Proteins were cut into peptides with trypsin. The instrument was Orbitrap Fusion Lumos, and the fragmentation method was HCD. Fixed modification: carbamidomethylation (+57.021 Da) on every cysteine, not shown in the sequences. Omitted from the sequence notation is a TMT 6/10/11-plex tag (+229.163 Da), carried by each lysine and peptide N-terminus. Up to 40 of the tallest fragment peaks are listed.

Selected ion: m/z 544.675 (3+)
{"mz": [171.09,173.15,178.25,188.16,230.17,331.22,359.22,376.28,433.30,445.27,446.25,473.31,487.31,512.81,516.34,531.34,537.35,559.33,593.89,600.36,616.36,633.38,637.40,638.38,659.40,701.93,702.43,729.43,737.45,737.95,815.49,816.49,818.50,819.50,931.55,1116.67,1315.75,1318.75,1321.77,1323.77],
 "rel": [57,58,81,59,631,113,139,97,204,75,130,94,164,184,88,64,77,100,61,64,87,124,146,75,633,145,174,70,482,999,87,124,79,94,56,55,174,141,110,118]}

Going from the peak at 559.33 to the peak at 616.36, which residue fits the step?
The residue mass of glycine (G) is 57.02, which matches the gap of 57.03.

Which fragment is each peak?
230.17 (whole tag), 331.22 (a1), 359.22 (b1), 376.28 (y1), 433.30 (y2), 446.25 (b2), 487.31 (b5 2+), 531.34 (a3), 537.35 (y6 2+), 559.33 (b3), 593.89 (y7 2+), 600.36 (b7 2+), 616.36 (b4), 637.40 (y8 2+), 659.40 (y4)

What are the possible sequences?
ESLGKPEGK
Probability: 99%

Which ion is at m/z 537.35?
m/z 537.35 corresponds to y6 2+, i.e. the last 6 residues (GKPEGK), charge 2+.

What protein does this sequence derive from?
Uncharacterized protein (Dhaf_2898, B8FYJ8), residues 138 to 146.

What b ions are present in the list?
b1, b2, b3, b4, b5 and b7.

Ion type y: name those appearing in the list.
y1, y2, y4, y6, y7 and y8.